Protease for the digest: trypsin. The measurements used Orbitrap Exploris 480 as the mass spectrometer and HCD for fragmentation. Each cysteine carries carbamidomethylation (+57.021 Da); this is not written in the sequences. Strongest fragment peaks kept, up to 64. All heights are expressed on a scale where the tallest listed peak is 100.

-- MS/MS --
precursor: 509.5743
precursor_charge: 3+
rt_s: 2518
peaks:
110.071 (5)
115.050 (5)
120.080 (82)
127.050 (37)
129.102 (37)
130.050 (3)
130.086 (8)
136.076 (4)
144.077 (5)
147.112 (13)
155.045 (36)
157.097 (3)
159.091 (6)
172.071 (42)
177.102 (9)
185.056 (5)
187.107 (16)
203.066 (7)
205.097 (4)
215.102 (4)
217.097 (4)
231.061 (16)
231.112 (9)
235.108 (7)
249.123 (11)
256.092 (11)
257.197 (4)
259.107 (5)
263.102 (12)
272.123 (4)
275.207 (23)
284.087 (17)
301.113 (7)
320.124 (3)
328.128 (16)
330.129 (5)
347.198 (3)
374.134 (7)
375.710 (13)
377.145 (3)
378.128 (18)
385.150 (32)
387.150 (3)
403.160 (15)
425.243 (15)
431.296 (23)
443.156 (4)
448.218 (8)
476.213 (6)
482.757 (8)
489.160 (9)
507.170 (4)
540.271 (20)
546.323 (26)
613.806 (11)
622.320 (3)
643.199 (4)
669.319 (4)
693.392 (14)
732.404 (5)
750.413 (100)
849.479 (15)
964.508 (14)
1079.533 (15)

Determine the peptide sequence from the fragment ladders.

The 3+ precursor ion, m/z 509.5743, has neutral mass 1525.701 Da.

y series (read from the C-terminus; start 19.018, water plus a proton):
y1 147.112: +128.094 = K
y2 275.207: +128.095 = K
y 431.296: +156.089 = a mass that would fit R, or G + V
y 546.323: +115.027 = D
y 693.392: +147.069 = F
y 750.413: +57.021 = G
y 849.479: +99.066 = V
y 964.508: +115.029 = D
y 1079.533: +115.025 = D
Last y -> MH+ (whole peptide): 447.18 = a gap, not read here

From the N-terminus, the b series, with one proton (1.007) as its origin:
b2 172.071: +171.064 = a mass that would fit G + N
b3 301.113: +129.042 = E

From b 301.113, y 1079.533 and the neutral mass: 147.07 = F

These steps get as far as [171.064]EFDDVGFD[156.089]KK, leaving the gaps open.

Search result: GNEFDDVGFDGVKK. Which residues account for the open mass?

GN accounts for the 171.064 gap (calc. 171.064).
GV accounts for the 156.089 gap (calc. 156.090).
Total: 1525.705 Da calculated, 1525.701 Da from the precursor.

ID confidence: 99%
Fragment assignments: y1 147.112; y2 275.207; y4 431.296; y5 546.323; y6 693.392; y6 2+ 347.198; y7 750.413; y7 2+ 375.710; y8 849.479; y8 2+ 425.243; y9 964.508; y9 2+ 482.757; y10 1079.533; y10 2+ 540.271; y11 2+ 613.806; b2 172.071; b3 301.113; y1-H2O 129.102; y1-NH3 130.086; y2-H2O 257.197; y7-H2O 732.404; y12-H2O 2+ 669.319; b2-NH3 155.045; b3-NH3 284.087; a2 144.077; int(VG) 157.097; int(GF-CO) 177.102; int(DV-CO) 187.107; int(DD-CO) 203.066; int(GF) 205.097; int(DV) 215.102; int(DD) 231.061; int(FD-CO) 235.108; int(FD) 263.102; int(DVG) 272.123; int(GFD) 320.124; int(DDV) 330.129; int(GFDG) 377.145; int(FDD) 378.128; int(DDVG) 387.150; int(EFDD) 507.170; Imm-F 120.080